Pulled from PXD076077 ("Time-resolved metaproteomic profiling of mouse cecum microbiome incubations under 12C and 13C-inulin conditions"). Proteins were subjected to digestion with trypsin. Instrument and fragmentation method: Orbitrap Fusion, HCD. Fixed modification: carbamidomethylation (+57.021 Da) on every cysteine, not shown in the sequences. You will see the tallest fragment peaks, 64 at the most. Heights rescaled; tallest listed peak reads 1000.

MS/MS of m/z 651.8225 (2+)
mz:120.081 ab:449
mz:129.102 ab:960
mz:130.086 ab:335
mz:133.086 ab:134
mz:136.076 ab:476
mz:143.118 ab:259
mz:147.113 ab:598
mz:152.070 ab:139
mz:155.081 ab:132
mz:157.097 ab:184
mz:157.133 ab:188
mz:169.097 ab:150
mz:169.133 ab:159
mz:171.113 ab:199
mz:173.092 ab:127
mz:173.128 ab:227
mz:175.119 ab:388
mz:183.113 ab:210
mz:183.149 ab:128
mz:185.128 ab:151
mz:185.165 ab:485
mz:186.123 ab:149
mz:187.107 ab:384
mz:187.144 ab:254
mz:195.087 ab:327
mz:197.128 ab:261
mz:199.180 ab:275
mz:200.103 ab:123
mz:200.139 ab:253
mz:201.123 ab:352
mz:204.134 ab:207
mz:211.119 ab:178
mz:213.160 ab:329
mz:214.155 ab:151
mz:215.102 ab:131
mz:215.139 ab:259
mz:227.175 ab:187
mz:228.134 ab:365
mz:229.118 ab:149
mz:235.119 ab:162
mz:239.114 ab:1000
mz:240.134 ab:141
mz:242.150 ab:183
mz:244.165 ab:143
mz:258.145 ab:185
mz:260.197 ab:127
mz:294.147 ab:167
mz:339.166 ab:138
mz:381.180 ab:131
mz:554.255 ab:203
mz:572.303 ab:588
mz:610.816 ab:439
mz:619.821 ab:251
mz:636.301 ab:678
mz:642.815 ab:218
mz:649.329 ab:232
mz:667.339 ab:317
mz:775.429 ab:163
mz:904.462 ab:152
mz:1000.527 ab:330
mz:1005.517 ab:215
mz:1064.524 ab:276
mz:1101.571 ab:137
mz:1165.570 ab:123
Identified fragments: 147.113 is y1, 294.147 is y2, 381.180 is y3, 636.301 is y6, 1064.524 is y10, 1165.570 is y11, 239.114 is b2, 554.255 is b5, 667.339 is b6, 129.102 is y1-H2O, 130.086 is y1-NH3, 572.303 is y6-CH4SO, 1000.527 is y10-CH4SO, 1101.571 is y11-CH4SO, 649.329 is b6-H2O, 211.119 is a2, 619.821 is p-CH4SO^2, 642.815 is p-H2O^2
Candidate: HTSVEIPASSM[Oxidation]K 0.99
PTMs: oxidation on M11 | Chemical formula: C54H91N15O20S | Calculated mass: 1301.6286 Da | Matched intensity: 39% | Cleavages seen: 7 of 11